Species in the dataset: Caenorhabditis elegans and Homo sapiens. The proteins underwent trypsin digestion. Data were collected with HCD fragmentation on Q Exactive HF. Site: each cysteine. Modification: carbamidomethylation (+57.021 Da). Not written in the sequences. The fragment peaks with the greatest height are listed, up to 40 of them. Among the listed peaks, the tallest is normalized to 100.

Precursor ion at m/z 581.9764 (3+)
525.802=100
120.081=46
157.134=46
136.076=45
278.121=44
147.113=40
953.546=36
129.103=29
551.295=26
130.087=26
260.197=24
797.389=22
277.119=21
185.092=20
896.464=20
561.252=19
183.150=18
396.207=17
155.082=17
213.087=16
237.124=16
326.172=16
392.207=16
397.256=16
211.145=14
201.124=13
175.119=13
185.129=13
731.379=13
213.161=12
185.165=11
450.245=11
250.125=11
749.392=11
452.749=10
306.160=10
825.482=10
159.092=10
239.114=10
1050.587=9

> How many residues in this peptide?
Residues: 15.

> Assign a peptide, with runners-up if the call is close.
AIQHTPTVVENYMLK
Confidence: confident
Lower-ranked matches: none

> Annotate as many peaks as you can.
147.11 = y1; 260.20 = y2; 797.39 = y6; 896.46 = y7; 185.13 = b2; 450.25 = b4; 551.30 = b5; 749.39 = b7; 129.10 = y1-H2O; 130.09 = y1-NH3; 731.38 = b7-H2O; 157.13 = a2; 136.08 = immonium Y

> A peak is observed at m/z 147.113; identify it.
m/z: 147.113 | Ion: y1 | Description: the last residue (K), charge 1+

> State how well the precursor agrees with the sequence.
Error +2.8 ppm vs. calculated m/z 581.9748.

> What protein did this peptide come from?
N-alpha-acetyltransferase 16, NatA auxiliary subunit (hpo-29, Q8WTL6, Caenorhabditis elegans), residues 409 to 423.

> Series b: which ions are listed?
b2, b4, b5 and b7.